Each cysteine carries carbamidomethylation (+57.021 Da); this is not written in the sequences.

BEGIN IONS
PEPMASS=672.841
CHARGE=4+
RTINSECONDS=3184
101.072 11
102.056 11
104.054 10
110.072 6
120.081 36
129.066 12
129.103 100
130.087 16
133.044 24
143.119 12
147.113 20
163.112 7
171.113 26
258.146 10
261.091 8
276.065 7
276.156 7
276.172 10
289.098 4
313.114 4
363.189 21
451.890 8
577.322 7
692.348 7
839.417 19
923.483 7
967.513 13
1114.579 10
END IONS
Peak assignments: internal GA-28 = 101.072 | Imm-E = 102.056 | Imm-M = 104.054 | Imm-F = 120.081 | internal GA = 129.066 | y1-18 = 129.103 | y1-17 = 130.087 | Imm-C(cam) = 133.044 | a2 = 143.119 | y1 = 147.113 | b2 = 171.113 | y2-18 = 258.146 | internal ME = 261.091 | internal CD = 276.065 | y2 = 276.156 | internal FK = 276.172 | internal GAC = 289.098 | y3 = 363.189 | y5 = 577.322 | y6 = 692.348 | y7 = 839.417 | y8 = 967.513 | y9 = 1114.579
Sequences that fit:
#1 LGACDNTLKELMEVFKFDTISEK (highly likely)
Mods: only the fixed ones | Molecular formula: C118H190N28O39S2 | Cleavages seen: 9 of 22 | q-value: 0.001 | Protein: Antithrombin-III (SERPINC1, A0A9L0S3J2) | Protein positions: 186-208 | Residues whose order the peaks leave open: L1-G2, A3-V14, T19-I20

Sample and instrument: Organism: Equus caballus. Experimental condition: material: synovial fluid; extract: native (no depletion). The proteins underwent trypsin digestion. For these measurements the instrument was Q Exactive.